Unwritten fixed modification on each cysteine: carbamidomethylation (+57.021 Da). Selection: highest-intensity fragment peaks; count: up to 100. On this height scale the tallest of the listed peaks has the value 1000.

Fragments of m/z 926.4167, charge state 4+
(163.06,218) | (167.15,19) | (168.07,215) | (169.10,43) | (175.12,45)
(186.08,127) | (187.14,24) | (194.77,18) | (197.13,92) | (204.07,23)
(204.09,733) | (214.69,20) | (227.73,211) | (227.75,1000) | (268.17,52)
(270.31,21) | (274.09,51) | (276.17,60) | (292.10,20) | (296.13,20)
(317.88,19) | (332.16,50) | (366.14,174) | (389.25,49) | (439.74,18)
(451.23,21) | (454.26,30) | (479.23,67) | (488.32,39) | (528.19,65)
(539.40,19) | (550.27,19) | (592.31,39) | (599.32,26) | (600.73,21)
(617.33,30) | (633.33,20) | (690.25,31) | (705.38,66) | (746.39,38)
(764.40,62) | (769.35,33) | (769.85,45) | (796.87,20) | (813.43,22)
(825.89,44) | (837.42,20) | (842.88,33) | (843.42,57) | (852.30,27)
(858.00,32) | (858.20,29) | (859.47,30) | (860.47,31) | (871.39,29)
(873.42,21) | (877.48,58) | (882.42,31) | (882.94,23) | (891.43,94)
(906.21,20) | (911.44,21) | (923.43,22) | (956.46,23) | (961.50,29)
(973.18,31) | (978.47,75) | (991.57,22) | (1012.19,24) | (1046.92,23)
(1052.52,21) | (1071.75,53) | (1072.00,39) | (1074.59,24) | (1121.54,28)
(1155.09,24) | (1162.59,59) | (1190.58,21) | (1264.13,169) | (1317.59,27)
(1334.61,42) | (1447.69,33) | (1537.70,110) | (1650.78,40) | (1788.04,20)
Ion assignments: 175.12 (y1 +R), 276.17 (y2 +T), 389.25 (y3 +I), 488.32 (y4 +V), 705.38 (y6 +GC), 891.43 (y8 +GE), 978.47 (y9 +S), 1334.61 (y13), 1447.69 (y14 +L), 454.26 (b5), 617.33 (b6 +Y), 764.40 (b7 +F), 877.48 (b8 +I), 873.42 (y8-H2O), 1317.59 (y13-NH3), 197.13 (b2-H2O), 268.17 (b3-H2O), 599.32 (b6-H2O), 746.39 (b7-H2O), 859.47 (b8-H2O), 187.14 (a2), 168.07 (HexNAc-2H2O), 186.08 (HexNAc-H2O), 204.09 (HexNAc), 366.14 (HexHexNAc), 528.19 (Hex2HexNAc), 1162.59 (Y0²⁺), 1264.13 (Y1²⁺), 169.10 (internal-AP), 332.16 (internal-PAY), 479.23 (internal-PAYF), 592.31 (internal-PAYFI), 860.47 (b8-H2O 13C)
First choice: ITAPAYFILGGNQSGEGCVITR carrying about 1378 Da of N-glycan of unsettled composition 0.90
Measured neutral mass: 3701.638 Da

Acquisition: Proteins were proteolysed with trypsin. Peptide fragmentation: HCD.